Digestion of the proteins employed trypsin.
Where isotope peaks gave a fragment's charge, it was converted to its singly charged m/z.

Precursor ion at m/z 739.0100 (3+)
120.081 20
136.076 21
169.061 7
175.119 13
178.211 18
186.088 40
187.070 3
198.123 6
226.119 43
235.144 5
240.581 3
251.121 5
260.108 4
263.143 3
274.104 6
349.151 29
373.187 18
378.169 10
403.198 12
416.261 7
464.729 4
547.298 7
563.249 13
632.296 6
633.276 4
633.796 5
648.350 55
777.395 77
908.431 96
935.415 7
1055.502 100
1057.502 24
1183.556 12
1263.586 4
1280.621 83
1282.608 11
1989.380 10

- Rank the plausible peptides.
  ANYVDVSGEPQFMETMQLR
Posterior probability: 0.99

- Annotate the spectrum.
  y(1) +R = 175.119; y(3) +QL = 416.261; y(4) +M = 547.298; y(5) +T = 648.350; y(6) +E = 777.395; y(7) +M = 908.431; y(8) +F = 1055.502; y(9) +Q = 1183.556; y(10) +P = 1280.621; b(2) +AN = 186.088; b(3) +Y = 349.151; b(5) +VD = 563.249; b(9) = 935.415; y(10)-NH3 = 1263.586; y(10)-NH3++ = 632.296; b(2)-NH3 = 169.061; int GE = 187.070; int PQ-CO = 198.123; int PQ = 226.119; int MQ = 260.108; int SGE = 274.104; int PQF = 373.187; int YVD = 378.169; imm. F = 120.081; imm. Y = 136.076